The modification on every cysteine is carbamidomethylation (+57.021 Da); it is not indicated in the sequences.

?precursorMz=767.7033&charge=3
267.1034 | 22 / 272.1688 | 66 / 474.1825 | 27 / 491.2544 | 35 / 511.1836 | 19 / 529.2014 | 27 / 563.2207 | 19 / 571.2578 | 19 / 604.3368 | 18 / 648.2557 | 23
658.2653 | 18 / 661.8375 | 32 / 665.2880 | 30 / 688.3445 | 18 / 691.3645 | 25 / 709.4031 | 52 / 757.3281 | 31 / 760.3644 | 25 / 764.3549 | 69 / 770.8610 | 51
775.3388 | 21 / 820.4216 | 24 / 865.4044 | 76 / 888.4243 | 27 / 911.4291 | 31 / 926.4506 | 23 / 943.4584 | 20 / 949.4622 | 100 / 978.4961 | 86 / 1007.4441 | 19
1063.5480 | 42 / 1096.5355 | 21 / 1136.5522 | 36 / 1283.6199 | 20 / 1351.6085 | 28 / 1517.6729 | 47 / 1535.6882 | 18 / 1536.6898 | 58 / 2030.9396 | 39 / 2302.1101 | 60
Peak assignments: y2+ = 272.17, b4-H2O+ = 511.18, b4+ = 529.20, b5-H2O+ = 658.27, y6+ = 709.40, b6-H2O+ = 757.33, b6+ = 775.34, b7+ = 888.42, y8+ = 926.45
Likeliest peptide: EHFDFVLTSEAVGCPKPDPR, probability 0.90
PTMs: only the fixed ones
Intensity explained: 20%
From protein: Haloacid dehalogenase-like hydrolase domain-containing protein 3 (Hdhd3, Q9CYW4)
Species: Mus musculus
Neutral mass: 2300.088 Da

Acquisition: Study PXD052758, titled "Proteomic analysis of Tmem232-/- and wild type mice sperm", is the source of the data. The origin of the sample is Mus musculus. Proteins were digested with trypsin. The spectra were recorded on timsTOF Pro. Fragment m/z values are singly charged equivalents where a charge could be assigned, and as recorded otherwise.